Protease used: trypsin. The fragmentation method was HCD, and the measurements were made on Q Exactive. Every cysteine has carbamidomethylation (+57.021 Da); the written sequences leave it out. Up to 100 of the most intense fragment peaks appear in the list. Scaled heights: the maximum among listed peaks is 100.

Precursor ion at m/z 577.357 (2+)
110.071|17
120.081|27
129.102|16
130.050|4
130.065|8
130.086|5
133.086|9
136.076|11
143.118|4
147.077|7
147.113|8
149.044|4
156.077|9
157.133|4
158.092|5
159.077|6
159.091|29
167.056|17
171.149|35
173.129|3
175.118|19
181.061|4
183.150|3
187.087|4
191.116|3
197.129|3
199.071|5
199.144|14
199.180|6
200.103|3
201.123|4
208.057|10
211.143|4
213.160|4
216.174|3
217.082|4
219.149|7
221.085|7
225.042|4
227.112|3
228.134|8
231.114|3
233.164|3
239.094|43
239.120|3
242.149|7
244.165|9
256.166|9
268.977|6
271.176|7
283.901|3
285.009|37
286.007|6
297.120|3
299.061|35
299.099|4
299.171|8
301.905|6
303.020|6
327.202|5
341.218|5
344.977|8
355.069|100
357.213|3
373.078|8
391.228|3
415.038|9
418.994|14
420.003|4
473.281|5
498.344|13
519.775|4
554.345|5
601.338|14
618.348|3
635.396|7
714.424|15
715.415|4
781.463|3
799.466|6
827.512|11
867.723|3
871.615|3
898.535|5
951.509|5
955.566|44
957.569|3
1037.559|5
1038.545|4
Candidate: VVGALLQNALR
Est. probability: 99%
Formula: C51H92N16O14
Explained intensity: 25%
Cleavages seen: 7 of 10
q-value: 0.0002
Precursor neutral mass: 1152.699 Da
Residues the ladder does not order: N8-L10
Peak identities:
158.092 → y1-NH3+
171.149 → a2+
175.118 → y1+
199.144 → b2+
228.134 → internal VGA
242.149 → internal GAL
256.166 → b3+
271.176 → y2-NH3+
299.171 → internal NAL
327.202 → b4+
341.218 → internal VGAL
473.281 → y4+
601.338 → y5+
714.424 → y6+
827.512 → y7+
898.535 → y8+
955.566 → y9+